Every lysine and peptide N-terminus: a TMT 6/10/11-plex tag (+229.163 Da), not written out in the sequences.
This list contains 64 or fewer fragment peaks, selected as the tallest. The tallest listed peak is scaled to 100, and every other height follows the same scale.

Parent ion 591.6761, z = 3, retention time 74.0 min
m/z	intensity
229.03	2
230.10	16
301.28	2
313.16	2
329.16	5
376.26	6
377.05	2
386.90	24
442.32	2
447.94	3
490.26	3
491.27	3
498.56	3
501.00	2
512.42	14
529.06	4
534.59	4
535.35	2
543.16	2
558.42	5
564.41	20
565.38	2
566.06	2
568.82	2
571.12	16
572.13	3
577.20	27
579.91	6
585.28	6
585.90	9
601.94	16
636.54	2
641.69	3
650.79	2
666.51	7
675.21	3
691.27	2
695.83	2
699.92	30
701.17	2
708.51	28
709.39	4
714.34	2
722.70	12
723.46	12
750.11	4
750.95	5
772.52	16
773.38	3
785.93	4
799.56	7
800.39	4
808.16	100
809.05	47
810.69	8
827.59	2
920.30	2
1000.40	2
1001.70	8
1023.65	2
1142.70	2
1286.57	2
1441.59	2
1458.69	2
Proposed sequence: VLETTVEIFNK and a sodium ion in place of a proton (+21.982 Da), position not fixed by the fragments
Confidence in the match: toss-up
Neutral mass: 1772.006 Da
Fragment annotation: 376.26 [y(1) +K] | 490.26 [y(2) +N] | 601.94 [y(8)²⁺] | 666.51 [y(9)²⁺ +E] | 722.70 [y(10)²⁺ +L] | 329.16 [b(1) +V] | 571.12 [b(3) +LE] | 386.90 [b(5)²⁺ +TT] | 512.42 [b(7)²⁺ +VE[Cation:Na]] | 585.90 [p-H2O³⁺] | 572.13 [b(3) 13C]

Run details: This one is from Homo sapiens. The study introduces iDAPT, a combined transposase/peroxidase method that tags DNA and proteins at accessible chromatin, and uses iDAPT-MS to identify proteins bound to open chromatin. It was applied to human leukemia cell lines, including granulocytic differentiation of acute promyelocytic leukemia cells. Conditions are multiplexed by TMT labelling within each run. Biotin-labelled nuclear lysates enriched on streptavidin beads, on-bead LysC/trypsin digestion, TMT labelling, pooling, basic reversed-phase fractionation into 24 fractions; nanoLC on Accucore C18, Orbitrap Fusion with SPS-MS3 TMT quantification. Sample details: material: nuclear lysate; extract: streptavidin enrichment of biotin-tagged chromatin proteins. The peptides come from proteins digested with trypsin. Mass spectrometer: LTQ Orbitrap. Fragmentation method: CID. Fragment m/z values are accurate only to about 0.5.